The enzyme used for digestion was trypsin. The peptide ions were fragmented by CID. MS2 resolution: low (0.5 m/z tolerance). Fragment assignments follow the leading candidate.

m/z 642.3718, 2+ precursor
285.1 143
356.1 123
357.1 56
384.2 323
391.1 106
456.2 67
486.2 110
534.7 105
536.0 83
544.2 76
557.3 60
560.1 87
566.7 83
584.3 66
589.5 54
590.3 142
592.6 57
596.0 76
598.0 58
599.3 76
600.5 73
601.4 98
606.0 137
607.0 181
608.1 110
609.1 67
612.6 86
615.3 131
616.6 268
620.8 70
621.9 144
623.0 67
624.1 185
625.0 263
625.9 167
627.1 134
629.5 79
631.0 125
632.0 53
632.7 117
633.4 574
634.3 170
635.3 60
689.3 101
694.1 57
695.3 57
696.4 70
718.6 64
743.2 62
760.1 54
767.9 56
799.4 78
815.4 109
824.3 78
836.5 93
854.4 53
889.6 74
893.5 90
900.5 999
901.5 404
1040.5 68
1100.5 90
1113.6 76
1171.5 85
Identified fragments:
ion	m/z
y3	391.1
y5	589.5
y8	900.5
y10	1113.6
y10++	557.3
y11++	607.0
b3	285.1
b4	384.2
b7	695.3
b9	893.5
b10	1040.5
a4	356.1
precursor-H2O++	633.4
y8 iso1	901.5
Likeliest peptide: AVNVPDVVVFPK [0.99]
Modified residues: none
Molecular formula: C61H98N14O16
Calculated monoisotopic mass: 1282.7285 Da
Mass error: +0.4 ppm
Bond coverage: 7 of 11
Neutral mass: 1282.729 Da